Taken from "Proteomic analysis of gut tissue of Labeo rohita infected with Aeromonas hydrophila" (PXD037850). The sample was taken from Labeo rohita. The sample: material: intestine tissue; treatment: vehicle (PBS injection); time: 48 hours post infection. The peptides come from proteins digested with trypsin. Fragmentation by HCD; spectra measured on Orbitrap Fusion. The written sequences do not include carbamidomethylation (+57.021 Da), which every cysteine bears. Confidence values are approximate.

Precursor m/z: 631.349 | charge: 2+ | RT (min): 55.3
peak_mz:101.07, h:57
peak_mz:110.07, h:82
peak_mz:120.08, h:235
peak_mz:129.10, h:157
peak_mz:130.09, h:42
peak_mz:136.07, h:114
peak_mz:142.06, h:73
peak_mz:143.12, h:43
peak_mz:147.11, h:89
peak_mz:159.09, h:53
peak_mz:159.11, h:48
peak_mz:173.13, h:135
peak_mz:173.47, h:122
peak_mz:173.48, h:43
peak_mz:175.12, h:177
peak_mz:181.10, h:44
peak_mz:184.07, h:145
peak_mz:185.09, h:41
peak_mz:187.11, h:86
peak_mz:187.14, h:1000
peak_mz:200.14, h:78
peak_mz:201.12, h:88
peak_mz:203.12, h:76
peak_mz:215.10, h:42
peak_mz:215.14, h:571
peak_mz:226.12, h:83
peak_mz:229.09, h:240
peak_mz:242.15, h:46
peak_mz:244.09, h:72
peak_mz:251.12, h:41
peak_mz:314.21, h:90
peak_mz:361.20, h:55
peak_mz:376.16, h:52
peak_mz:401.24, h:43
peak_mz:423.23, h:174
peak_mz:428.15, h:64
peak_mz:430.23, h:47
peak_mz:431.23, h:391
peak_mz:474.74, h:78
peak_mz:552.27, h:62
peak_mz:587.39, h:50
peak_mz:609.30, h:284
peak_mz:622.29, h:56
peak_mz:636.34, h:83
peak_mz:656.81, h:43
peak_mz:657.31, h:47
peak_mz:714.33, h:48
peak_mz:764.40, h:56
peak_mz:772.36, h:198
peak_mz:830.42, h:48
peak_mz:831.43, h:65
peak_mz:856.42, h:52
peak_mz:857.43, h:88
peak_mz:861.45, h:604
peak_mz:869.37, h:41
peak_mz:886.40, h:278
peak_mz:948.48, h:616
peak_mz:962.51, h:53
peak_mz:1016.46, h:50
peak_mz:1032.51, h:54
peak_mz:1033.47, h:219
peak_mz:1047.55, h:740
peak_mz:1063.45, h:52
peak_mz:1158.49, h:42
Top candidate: TIVSPQNVTFR (near certain, 99%)
Elemental formula: C56H92N16O17
Monoisotopic mass: 1260.6826 Da
Intensity explained: 60%
Neutral mass: 1260.683 Da
Order taken from the database: T1-I2, N7-V8, T9-F10
Peak identities:
peak_mz:101.07, h:57, ann:Imm-Q
peak_mz:110.07, h:82, ann:n/a
peak_mz:120.08, h:235, ann:Imm-F
peak_mz:129.10, h:157, ann:n/a
peak_mz:130.09, h:42, ann:n/a
peak_mz:136.07, h:114, ann:n/a
peak_mz:142.06, h:73, ann:n/a
peak_mz:143.12, h:43, ann:n/a
peak_mz:147.11, h:89, ann:n/a
peak_mz:159.09, h:53, ann:n/a
peak_mz:159.11, h:48, ann:int. VS-CO
peak_mz:173.13, h:135, ann:int. VT-CO
peak_mz:173.47, h:122, ann:n/a
peak_mz:173.48, h:43, ann:n/a
peak_mz:175.12, h:177, ann:y1
peak_mz:181.10, h:44, ann:n/a
peak_mz:184.07, h:145, ann:n/a
peak_mz:185.09, h:41, ann:int. SP
peak_mz:187.11, h:86, ann:int. VS
peak_mz:187.14, h:1000, ann:a2
peak_mz:200.14, h:78, ann:n/a
peak_mz:201.12, h:88, ann:int. VT
peak_mz:203.12, h:76, ann:n/a
peak_mz:215.10, h:42, ann:n/a
peak_mz:215.14, h:571, ann:b2
peak_mz:226.12, h:83, ann:int. PQ
peak_mz:229.09, h:240, ann:n/a
peak_mz:242.15, h:46, ann:n/a
peak_mz:244.09, h:72, ann:n/a
peak_mz:251.12, h:41, ann:n/a
peak_mz:314.21, h:90, ann:b3
peak_mz:361.20, h:55, ann:n/a
peak_mz:376.16, h:52, ann:n/a
peak_mz:401.24, h:43, ann:b4
peak_mz:423.23, h:174, ann:y3
peak_mz:428.15, h:64, ann:n/a
peak_mz:430.23, h:47, ann:n/a
peak_mz:431.23, h:391, ann:y7++
peak_mz:474.74, h:78, ann:y8++
peak_mz:552.27, h:62, ann:n/a
peak_mz:587.39, h:50, ann:n/a
peak_mz:609.30, h:284, ann:n/a
peak_mz:622.29, h:56, ann:n/a
peak_mz:636.34, h:83, ann:y5
peak_mz:656.81, h:43, ann:n/a
peak_mz:657.31, h:47, ann:n/a
peak_mz:714.33, h:48, ann:n/a
peak_mz:764.40, h:56, ann:y6
peak_mz:772.36, h:198, ann:n/a
peak_mz:830.42, h:48, ann:n/a
peak_mz:831.43, h:65, ann:n/a
peak_mz:856.42, h:52, ann:n/a
peak_mz:857.43, h:88, ann:n/a
peak_mz:861.45, h:604, ann:y7
peak_mz:869.37, h:41, ann:n/a
peak_mz:886.40, h:278, ann:n/a
peak_mz:948.48, h:616, ann:y8
peak_mz:962.51, h:53, ann:n/a
peak_mz:1016.46, h:50, ann:n/a
peak_mz:1032.51, h:54, ann:n/a
peak_mz:1033.47, h:219, ann:n/a
peak_mz:1047.55, h:740, ann:y9
peak_mz:1063.45, h:52, ann:n/a
peak_mz:1158.49, h:42, ann:n/a